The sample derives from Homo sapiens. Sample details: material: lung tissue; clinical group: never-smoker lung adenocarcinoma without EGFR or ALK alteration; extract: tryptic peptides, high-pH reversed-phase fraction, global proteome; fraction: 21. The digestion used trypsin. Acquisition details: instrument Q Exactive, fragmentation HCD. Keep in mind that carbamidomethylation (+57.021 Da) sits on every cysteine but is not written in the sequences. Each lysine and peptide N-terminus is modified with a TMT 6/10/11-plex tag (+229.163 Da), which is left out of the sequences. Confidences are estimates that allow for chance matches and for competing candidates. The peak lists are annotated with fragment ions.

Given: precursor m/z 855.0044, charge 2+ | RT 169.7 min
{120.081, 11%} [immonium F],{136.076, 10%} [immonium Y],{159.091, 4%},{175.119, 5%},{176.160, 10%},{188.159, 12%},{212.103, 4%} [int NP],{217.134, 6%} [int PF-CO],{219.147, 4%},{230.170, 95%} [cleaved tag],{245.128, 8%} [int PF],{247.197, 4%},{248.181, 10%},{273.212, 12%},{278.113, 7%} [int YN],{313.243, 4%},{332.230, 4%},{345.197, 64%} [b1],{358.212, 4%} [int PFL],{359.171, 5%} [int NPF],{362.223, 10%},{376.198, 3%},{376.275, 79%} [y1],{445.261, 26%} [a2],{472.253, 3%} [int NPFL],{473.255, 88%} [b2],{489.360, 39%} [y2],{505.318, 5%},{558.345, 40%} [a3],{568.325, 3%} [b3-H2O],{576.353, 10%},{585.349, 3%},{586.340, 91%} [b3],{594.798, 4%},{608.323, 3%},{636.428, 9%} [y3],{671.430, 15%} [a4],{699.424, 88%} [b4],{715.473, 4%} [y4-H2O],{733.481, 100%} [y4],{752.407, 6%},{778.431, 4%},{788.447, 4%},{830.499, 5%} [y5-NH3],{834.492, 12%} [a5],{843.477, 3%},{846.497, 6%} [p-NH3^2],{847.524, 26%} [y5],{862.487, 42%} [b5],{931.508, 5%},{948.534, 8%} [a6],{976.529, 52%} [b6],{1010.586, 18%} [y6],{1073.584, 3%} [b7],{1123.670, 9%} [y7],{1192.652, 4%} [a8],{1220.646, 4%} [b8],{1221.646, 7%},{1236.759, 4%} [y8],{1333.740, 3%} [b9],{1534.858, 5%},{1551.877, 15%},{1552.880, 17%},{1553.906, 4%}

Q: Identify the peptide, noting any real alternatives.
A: DQLLYNPFLK - 99%

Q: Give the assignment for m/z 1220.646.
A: That peak, m/z 1220.646, is b8: the first 8 residues (DQLLYNPF), charge 1+.

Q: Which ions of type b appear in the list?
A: b1, b2, b3, b4, b5, b6, b7, b8 and b9.

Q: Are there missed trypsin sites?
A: Zero.